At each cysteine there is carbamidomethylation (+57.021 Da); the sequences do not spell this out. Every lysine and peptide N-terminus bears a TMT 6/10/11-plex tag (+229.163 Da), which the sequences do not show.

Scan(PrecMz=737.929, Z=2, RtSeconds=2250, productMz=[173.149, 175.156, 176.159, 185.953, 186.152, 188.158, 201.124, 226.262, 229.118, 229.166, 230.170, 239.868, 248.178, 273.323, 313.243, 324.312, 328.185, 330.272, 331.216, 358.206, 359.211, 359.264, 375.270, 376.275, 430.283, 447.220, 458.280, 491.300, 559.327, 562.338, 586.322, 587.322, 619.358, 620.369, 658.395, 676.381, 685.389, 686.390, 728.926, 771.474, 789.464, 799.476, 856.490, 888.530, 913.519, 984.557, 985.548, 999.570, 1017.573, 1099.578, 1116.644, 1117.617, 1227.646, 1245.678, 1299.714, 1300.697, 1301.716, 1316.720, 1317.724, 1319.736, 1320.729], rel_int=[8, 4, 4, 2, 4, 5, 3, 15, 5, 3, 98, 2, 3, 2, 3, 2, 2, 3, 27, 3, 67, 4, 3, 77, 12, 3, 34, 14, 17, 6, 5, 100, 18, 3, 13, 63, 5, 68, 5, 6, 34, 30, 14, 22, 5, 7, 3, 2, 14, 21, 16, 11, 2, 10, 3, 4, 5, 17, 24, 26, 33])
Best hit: EVEVIGGADK - 99%
Bond coverage: 9 of 9 | Taxon: Homo sapiens | Measured neutral mass: 1473.843 Da
Assigned peaks:
  376.275 y1
  491.300 y2
  562.338 y3
  619.358 y4
  676.381 y5
  789.464 y6
  888.530 y7
  1017.573 y8
  1116.644 y9
  359.211 b1
  458.280 b2
  587.322 b3
  686.390 b4
  799.476 b5
  856.490 b6
  913.519 b7
  984.557 b8
  1099.578 b9
  999.570 y8-H2O
  331.216 a1
  430.283 a2
  559.327 a3
  658.395 a4
  771.474 a5
  728.926 precursor-H2O++
  201.124 VE-CO internal
  229.118 VE internal
  328.185 VEV internal
  230.170 intact tag

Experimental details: Derived from Homo sapiens. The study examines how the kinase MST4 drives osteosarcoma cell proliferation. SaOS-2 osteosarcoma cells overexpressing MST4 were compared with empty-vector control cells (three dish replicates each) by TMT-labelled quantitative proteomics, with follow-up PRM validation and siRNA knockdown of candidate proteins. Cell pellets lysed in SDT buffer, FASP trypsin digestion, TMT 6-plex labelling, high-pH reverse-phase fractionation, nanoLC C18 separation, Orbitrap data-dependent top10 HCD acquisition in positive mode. Sample details: strain: SaOS-2; material: osteosarcoma cells; tmt mix: MST4 overexpression and empty vector control, three replicates each. Cleaved with trypsin. How were the spectra acquired? On Orbitrap Fusion, using HCD.